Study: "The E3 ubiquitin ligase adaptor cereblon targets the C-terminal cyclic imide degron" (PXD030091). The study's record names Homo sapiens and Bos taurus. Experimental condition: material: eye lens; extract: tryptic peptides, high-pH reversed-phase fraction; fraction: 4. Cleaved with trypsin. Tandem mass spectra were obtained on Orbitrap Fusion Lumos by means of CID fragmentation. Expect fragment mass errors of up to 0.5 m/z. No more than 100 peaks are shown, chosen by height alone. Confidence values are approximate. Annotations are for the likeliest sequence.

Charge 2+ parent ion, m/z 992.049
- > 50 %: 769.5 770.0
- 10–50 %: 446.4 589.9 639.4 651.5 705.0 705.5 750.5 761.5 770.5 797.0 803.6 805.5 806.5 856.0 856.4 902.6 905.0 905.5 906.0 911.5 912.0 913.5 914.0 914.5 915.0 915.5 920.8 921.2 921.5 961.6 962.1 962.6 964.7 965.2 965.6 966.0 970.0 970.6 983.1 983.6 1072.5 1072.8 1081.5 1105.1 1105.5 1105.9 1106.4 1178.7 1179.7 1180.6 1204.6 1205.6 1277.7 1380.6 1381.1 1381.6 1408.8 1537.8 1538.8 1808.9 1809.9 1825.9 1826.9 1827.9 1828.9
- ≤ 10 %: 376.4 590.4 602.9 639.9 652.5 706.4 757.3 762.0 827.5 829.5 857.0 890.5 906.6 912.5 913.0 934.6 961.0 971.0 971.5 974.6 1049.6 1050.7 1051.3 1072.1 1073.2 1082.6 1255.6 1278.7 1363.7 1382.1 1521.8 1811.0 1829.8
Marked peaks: 805.5 y7; 934.6 y8; 1081.5 y9; 1180.6 y10; 1537.8 y11; 769.5 y11(2+); 446.4 b2; 803.6 b3; 902.6 b4; 1049.6 b5; 1178.7 b6; 1277.7 b7; 1408.8 b8; 1521.8 b9; 1808.9 b12; 983.1 prec-H2O(2+); 806.5 y7 isotope; 1050.7 b5 isotope; 1082.6 y9 isotope; 1179.7 b6 isotope; 1278.7 b7 isotope; 1538.8 y11 isotope; 1809.9 b12 isotope
Sequence: (tmt)-TDK(tmt)VFEVMLATDR, 99%
Chemical formula: C82[13C]8H149N19[15N]2O26S | Matched intensity: 28% | Bond coverage: 9 of 12 | Precursor neutral mass: 1982.083 Da | Residues the ladder does not order: T1-D2, A10-D12